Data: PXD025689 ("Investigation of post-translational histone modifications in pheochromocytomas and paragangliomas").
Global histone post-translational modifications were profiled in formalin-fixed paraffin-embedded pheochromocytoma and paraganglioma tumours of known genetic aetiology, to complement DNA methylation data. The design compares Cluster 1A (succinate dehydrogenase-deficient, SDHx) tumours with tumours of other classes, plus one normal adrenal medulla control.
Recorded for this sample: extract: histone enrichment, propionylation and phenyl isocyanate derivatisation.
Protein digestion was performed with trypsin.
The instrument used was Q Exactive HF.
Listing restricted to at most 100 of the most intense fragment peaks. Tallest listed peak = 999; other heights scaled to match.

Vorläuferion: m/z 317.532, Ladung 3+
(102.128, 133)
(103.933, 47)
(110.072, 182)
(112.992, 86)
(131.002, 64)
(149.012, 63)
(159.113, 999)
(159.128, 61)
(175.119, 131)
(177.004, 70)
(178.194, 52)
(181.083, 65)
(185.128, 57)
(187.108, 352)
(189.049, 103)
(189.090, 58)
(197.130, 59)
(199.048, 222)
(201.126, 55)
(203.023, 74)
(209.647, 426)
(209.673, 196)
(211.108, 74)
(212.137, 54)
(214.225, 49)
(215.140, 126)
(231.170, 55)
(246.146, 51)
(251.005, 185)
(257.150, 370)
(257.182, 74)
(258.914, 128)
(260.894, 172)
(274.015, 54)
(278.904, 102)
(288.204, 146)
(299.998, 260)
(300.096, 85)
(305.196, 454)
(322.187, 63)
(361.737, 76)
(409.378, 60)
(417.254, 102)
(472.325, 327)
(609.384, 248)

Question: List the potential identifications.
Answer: VEIHK[+56.0262]LR, highly likely

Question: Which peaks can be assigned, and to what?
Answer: y4++ (305.196); y3+ (472.325); y4+ (609.384); Imm-H (110.072); y2+ (288.204); y1+ (175.119); y6-H2O++ (417.254); y5++ (361.737); b2-H2O+ (211.108); a2+ (201.126)

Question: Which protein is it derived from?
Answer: Tax1-binding protein 3 (TAX1BP3, O14907), residues 16 to 22.

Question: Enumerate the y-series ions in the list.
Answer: y1, y2, y3, y4 and y5.

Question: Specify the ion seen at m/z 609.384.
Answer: m/z: 609.384 | Ion: y4+ | Description: the last 4 residues (HKLR), charge 1+

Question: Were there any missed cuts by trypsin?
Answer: None.